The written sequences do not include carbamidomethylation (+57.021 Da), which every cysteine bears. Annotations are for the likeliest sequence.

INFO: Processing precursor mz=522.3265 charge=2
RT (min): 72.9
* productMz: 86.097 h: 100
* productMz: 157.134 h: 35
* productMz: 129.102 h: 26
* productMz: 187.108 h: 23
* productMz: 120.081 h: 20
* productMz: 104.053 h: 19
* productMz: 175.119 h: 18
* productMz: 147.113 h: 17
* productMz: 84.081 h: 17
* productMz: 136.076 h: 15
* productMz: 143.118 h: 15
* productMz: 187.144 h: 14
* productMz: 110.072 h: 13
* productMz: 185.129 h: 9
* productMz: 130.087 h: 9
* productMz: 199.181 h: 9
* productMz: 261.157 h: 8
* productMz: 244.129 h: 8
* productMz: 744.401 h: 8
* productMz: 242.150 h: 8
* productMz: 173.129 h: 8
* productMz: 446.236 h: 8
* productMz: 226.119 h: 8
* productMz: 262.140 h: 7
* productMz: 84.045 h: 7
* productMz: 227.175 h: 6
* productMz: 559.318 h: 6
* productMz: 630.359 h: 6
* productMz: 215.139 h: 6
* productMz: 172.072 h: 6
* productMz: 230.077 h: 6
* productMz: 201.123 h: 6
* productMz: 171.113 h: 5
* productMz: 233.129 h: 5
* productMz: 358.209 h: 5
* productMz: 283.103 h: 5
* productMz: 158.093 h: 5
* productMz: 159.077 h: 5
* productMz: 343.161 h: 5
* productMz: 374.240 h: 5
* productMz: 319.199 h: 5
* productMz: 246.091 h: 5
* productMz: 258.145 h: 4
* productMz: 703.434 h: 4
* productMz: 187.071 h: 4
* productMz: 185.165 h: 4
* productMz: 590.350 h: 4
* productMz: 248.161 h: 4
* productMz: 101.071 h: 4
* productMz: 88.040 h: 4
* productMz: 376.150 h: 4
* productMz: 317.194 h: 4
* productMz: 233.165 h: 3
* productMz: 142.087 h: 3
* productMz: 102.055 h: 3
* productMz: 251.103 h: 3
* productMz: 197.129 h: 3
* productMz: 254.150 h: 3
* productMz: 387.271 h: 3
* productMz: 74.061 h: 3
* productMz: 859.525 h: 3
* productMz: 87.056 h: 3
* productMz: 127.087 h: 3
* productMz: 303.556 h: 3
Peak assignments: 147.113 (y1) | 248.161 (y2) | 319.199 (y3) | 590.350 (y6) | 703.434 (y7) | 859.525 (y9) | 185.129 (b2) | 242.150 (b3) | 129.102 (y1-H2O) | 130.087 (y1-NH3) | 157.134 (a2) | 74.061 (imm. T) | 84.081 (imm. K-NH3) | 86.097 (imm. L/I)
Possible identities:
#1 AIGVLTGIATK, 90%
Modifications: none
Elemental formula: C47H86N12O14
Calculated monoisotopic mass: 1042.6386 Da
Cleavages seen: 7 of 10
Precursor neutral mass: 1042.638 Da
Specificity: one end was not made by the enzyme
Stretches of unproven order: A1-I2, T6-I8

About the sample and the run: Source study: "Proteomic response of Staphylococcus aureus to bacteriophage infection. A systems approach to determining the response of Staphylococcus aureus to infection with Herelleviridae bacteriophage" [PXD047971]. Sample organism: Staphylococcus aureus. The sample: strain: SA191REV (sequence type 239); material: cells; medium: LB. Proteolytic enzyme: trypsin. Mass spectrometer used: Q Exactive HF.